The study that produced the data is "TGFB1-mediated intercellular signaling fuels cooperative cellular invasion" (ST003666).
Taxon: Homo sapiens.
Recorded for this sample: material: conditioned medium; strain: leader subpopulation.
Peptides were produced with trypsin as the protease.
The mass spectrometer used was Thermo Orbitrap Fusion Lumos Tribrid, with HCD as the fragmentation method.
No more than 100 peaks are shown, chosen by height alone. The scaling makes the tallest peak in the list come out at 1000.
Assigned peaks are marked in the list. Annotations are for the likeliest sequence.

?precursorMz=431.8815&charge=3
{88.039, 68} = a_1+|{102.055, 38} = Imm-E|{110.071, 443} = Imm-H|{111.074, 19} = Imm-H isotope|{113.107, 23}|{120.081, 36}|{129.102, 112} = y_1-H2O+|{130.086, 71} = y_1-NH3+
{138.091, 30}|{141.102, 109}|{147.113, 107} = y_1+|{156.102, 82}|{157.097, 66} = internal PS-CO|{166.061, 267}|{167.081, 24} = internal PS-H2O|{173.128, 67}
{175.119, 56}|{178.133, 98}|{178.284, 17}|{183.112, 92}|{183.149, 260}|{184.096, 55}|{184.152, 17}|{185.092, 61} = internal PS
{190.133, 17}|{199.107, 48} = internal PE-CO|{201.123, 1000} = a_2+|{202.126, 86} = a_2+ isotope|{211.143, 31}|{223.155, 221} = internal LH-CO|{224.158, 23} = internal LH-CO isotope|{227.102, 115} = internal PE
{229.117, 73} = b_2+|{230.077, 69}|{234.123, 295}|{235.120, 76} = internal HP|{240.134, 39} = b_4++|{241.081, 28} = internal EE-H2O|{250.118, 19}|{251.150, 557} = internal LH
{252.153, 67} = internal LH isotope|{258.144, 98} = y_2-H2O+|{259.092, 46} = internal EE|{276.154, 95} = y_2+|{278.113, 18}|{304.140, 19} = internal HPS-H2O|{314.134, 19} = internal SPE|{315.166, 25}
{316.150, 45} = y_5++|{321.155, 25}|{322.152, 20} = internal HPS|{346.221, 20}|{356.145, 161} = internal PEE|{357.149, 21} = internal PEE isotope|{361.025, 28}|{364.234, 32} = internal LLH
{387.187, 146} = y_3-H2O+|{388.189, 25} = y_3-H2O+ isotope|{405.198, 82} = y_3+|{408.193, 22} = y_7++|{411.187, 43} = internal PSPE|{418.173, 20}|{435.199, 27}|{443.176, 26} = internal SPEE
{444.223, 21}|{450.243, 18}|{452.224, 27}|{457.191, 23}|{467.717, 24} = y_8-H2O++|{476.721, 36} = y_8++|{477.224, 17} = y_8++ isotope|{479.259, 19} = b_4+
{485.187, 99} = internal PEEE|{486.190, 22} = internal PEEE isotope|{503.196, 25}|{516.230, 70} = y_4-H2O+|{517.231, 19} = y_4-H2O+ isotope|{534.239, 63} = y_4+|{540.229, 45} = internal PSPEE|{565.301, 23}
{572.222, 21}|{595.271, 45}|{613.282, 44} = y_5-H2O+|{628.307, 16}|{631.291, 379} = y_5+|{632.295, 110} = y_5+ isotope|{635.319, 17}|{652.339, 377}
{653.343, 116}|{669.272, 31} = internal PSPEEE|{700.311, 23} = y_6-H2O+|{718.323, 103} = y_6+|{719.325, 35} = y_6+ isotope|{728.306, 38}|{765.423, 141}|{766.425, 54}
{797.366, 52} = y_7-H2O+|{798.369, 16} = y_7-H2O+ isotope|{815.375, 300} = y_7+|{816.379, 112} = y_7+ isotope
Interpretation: DLLHPSPEEEK (prob. 0.99)
Mods: none | Elemental formula: C56H88N14O21 | Calculated monoisotopic mass: 1292.6248 Da | Matched intensity: 68% | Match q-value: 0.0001 | Source protein: Small ribosomal subunit protein eS27 (RPS27, P42677) | Organism: Homo sapiens | Precursor neutral mass: 1292.623 Da | Residues the ladder does not order: D1-L2